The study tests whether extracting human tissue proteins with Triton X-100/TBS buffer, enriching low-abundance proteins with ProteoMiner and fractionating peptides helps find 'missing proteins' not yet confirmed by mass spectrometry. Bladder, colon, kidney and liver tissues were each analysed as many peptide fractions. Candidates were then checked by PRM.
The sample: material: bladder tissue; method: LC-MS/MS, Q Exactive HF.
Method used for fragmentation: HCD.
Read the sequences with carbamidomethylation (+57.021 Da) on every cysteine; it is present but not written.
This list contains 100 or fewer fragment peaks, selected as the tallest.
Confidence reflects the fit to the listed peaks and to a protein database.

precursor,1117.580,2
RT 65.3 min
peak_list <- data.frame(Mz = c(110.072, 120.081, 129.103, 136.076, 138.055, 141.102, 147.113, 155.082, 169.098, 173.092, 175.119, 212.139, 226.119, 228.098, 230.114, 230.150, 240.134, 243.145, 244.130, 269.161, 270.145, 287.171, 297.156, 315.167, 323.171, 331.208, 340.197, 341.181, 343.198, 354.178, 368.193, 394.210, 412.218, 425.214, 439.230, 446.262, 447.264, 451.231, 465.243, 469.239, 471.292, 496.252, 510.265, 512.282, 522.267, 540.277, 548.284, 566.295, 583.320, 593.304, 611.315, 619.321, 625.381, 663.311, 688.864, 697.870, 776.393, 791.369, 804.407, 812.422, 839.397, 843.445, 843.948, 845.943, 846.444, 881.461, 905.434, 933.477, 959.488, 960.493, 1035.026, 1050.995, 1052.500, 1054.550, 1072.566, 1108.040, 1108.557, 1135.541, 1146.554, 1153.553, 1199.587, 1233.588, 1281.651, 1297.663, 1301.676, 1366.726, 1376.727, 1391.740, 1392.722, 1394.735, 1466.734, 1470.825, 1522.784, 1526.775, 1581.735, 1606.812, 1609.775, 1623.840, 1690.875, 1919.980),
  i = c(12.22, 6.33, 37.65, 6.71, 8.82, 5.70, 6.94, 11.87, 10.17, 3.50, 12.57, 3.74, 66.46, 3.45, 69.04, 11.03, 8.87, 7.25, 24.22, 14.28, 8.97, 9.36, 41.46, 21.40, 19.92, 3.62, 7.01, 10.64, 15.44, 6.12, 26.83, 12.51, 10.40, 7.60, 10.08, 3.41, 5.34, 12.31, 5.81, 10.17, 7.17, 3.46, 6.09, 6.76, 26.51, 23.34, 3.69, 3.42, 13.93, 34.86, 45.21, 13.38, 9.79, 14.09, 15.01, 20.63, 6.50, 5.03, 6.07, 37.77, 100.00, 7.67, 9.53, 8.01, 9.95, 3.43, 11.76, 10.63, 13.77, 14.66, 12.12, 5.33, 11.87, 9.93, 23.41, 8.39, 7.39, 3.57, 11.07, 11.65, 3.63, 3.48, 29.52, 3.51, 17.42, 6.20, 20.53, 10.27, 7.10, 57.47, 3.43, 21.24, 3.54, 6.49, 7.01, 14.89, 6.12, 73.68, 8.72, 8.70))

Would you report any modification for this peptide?
None to report.

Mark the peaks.
  230.114 y2+ +PN
  343.198 y3+ +L
  471.292 y4+ +K
  1301.676 y11+
  1526.775 y13+ +PQ
  1623.840 y14+ +P
  812.422 y14++
  1919.980 y18+
  960.493 y18++
  173.092 b2+ +AT
  244.130 b3+ +A
  315.167 b4+ +A
  412.218 b5+ +P
  540.277 b7+ +AG
  611.315 b8+ +A
  933.477 b11+ +PPQ
  1606.812 y14-NH3+
  155.082 b2-H2O+
  226.119 b3-H2O+
  297.156 b4-H2O+
  394.210 b5-H2O+
  465.243 b6-H2O+
  522.267 b7-H2O+
  593.304 b8-H2O+
  287.171 a4+
  512.282 a7+
  583.320 a8+
  141.102 int AP-CO
  169.098 int AP
  212.139 int TK-H2O
  230.150 int TK
  240.134 int AAP
  323.171 int PPQ
  341.181 int TAAP
  354.178 int QPQ
  451.231 int PQPQ
  548.284 int PPQPQ
  663.311 int PPQPQD
  120.081 F immonium

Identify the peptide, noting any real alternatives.
  ATAAPAGAPPQPQDLEFTKLPN (prob. 99%)

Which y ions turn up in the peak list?
y2, y3, y4, y11, y13, y14 and y18.

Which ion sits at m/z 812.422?
m/z 812.422, ion y14++, the last 14 residues (PPQPQDLEFTKLPN), charge 2+.